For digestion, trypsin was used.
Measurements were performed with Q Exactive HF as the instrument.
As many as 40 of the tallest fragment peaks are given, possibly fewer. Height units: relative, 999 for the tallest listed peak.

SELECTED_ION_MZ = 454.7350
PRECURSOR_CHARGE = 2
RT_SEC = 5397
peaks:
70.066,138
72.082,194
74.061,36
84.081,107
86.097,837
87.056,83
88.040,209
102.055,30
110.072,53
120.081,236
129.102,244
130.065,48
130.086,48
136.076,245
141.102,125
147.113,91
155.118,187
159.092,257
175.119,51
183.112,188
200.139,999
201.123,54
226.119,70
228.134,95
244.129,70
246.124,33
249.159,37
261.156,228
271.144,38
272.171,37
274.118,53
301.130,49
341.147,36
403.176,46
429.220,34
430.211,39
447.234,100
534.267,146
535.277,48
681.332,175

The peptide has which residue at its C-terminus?
K (lysine).

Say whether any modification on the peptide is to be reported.
No, there is none to report.

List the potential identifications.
{"NIFSWNK": "99%"}

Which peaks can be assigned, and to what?
a2 (200.14); Imm-L/I (86.10); Imm-W (159.09); y1-18 (129.10); Imm-F (120.08); y2 (261.16); y5 (681.33); y4 (534.27); Imm-K-17 (84.08); y3 (447.23); b2 (228.13); y1 (147.11); a1 (87.06); y2-17 (244.13); int SW (274.12); int WN (301.13); y1-17 (130.09); y3-17 (430.21); int SW-28 (246.12)

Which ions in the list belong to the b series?
b2.